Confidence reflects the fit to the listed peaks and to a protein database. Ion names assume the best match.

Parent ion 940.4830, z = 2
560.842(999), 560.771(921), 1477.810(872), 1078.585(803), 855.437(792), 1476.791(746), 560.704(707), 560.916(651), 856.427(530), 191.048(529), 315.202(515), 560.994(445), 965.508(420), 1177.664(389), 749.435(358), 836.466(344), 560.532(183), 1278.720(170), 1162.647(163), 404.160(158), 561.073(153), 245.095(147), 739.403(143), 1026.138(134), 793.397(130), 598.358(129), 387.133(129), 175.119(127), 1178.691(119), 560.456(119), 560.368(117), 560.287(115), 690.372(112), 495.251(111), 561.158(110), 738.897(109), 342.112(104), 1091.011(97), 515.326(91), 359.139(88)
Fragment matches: 315.20: y(3)+; 515.33: y(5)+; 749.44: y(7)+; 836.47: y(8)+; 965.51: y(9)+; 1078.59: y(10)+; 1177.66: y(11)+; 1278.72: y(12)+; 690.37: y(13)++; 1476.79: y(14)+; 738.90: y(14)++; 191.05: b(1)+; 404.16: b(3)+; 387.13: b(3)-NH3+; 739.40: y(14)++ iso1
What it could be: {"(+43.01)-M(+15.99)VNPTTVLESPHSLPAK": "99%"}
Modifications: carbamylation on the N-terminus and oxidation on M1 | Molecular formula: C81H134N22O27S | Theoretical neutral mass: 1878.9509 Da | Precursor error: +0.3 ppm | Bonds covered: 11 of 16 | Protein match: E3 ubiquitin-protein ligase HUWE1 (HUWE1, Q7Z6Z7) | Protein's organism: Homo sapiens | Precursor neutral mass: 1878.951 Da | Stretches of unproven order: V2-N3, P11-H12, S13-L14, P15-K17

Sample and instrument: Species: Homo sapiens. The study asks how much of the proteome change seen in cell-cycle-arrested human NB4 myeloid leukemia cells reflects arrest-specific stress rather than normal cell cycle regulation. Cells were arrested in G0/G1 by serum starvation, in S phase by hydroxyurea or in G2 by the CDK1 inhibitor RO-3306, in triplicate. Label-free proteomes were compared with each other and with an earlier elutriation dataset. Sample details: strain: NB4; material: cells; medium: RPMI-1640; method: label-free nanoLC-MS/MS, Q Exactive, Top10 HCD. Digested with trypsin. Fragmentation mode: HCD.